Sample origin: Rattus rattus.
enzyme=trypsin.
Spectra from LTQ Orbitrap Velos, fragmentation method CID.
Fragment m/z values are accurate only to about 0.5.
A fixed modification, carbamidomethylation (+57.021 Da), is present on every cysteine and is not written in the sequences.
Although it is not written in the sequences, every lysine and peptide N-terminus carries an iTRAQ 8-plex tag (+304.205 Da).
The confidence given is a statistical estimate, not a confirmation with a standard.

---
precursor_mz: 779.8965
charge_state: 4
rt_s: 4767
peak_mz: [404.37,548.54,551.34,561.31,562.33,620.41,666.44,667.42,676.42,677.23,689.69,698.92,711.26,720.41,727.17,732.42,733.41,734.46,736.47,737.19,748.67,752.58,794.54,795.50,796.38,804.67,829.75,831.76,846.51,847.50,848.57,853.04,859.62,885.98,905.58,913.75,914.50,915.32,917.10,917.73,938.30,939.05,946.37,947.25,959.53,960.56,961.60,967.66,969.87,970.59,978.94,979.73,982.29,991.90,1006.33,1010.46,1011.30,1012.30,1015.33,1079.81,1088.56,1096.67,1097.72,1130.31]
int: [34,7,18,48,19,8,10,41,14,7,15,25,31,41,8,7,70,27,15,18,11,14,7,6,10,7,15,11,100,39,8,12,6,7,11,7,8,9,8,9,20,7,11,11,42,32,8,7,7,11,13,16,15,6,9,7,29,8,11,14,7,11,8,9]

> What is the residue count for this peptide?
21 residues long.

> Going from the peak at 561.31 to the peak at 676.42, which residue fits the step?
The step is 115.11; aspartate (D) has residue mass 115.03 and matches it.

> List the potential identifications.
VFCM[Oxidation]TEEELKEHLLGDSAIDR (0.99)

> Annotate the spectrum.
846.51: y8 | 733.41: y7 | 561.31: y5 | 959.53: y9 or b5 | 720.41: y16+++ or b12+++ | 847.50: y8 isotope | 404.37: b1 | 1011.30: b11++ | 734.46: y7 isotope | 562.33: y5 isotope | 551.34: b2 | 829.75: y12++ | 1079.81: y16++ or b12++ | 676.42: y6 | 1015.33: y15++ | 1096.67: y10 | 1130.31: y17++ | 1097.72: y10 isotope | 885.98: y13++ | 677.23: y6 isotope | 1088.56: b6

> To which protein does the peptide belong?
Actin-histidine N-methyltransferase (Setd3, G3V6U9, Rattus norvegicus), residues 387 to 407.

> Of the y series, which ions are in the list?
y5, y6, y7, y8, y10, y12, y13, y15 and y17.